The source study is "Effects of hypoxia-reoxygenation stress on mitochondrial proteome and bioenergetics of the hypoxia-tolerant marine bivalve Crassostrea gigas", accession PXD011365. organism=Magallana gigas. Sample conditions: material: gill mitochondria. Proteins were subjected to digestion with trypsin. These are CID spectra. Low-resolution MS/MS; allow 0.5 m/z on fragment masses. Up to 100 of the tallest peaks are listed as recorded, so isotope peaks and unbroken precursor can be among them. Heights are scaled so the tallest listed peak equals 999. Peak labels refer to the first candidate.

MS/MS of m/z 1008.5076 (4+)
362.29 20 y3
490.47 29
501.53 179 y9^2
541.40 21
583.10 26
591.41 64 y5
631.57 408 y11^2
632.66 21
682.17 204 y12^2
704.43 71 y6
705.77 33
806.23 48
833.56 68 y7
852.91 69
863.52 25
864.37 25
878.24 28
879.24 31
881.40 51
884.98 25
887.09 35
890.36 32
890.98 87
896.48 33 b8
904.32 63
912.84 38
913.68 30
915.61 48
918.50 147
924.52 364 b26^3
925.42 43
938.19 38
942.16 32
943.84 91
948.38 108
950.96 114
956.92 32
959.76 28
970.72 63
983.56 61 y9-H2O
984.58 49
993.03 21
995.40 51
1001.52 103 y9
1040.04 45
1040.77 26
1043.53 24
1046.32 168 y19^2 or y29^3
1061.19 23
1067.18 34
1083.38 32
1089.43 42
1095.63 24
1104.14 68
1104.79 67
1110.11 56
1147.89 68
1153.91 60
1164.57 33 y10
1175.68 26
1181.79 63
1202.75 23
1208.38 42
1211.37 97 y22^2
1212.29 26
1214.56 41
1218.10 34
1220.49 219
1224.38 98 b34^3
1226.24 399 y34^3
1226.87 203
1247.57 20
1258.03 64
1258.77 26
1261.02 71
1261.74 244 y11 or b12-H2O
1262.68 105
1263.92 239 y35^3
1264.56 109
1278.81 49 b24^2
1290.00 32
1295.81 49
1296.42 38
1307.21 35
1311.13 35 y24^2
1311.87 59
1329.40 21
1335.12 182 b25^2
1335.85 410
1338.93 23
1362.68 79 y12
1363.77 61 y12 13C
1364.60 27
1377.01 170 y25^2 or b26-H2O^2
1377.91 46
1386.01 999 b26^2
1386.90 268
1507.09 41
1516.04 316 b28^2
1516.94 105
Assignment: IELPSNLEPGKTMTVDVDSSYAHALTPYPAEITQSQK
Confidence in the match: 99%
Mods: none
Monoisotopic mass: 4029.9881 Da
Precursor error: +3.3 ppm
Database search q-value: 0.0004